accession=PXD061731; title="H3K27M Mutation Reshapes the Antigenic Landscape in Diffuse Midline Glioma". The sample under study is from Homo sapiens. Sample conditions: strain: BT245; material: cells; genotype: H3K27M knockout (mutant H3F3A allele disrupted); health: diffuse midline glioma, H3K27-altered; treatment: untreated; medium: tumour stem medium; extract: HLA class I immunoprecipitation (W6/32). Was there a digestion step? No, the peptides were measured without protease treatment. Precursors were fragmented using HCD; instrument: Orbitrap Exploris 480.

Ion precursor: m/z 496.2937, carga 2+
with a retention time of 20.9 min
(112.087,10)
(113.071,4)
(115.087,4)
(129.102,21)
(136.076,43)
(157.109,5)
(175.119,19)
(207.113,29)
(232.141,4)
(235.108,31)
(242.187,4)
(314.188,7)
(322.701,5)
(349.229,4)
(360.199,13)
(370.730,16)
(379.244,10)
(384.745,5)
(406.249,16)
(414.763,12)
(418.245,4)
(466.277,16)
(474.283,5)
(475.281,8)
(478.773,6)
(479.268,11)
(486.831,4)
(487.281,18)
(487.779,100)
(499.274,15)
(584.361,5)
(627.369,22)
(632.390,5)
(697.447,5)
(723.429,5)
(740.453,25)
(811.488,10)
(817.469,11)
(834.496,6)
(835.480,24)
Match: YALKRQGR, probability 0.99
Mods: none; Formula: C43H74N16O11; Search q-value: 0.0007; Species: Homo sapiens; Order not fixed by the main ion series: K4-R5
Marked peaks: [(175.119, "y1"), (232.141, "y2"), (360.199, "y3"), (322.701, "y5^2"), (379.244, "y6^2"), (414.763, "y7^2"), (235.108, "b2"), (632.390, "b5"), (817.469, "b7"), (157.109, "y1-H2O"), (499.274, "y4-NH3"), (627.369, "y5-NH3"), (314.188, "y5-NH3^2"), (740.453, "y6-NH3"), (370.730, "y6-NH3^2"), (811.488, "y7-NH3"), (406.249, "y7-NH3^2"), (207.113, "a2"), (487.779, "prec-NH3^2"), (242.187, "internal LK"), (112.087, "Imm-R-NH3"), (136.076, "Imm-Y")]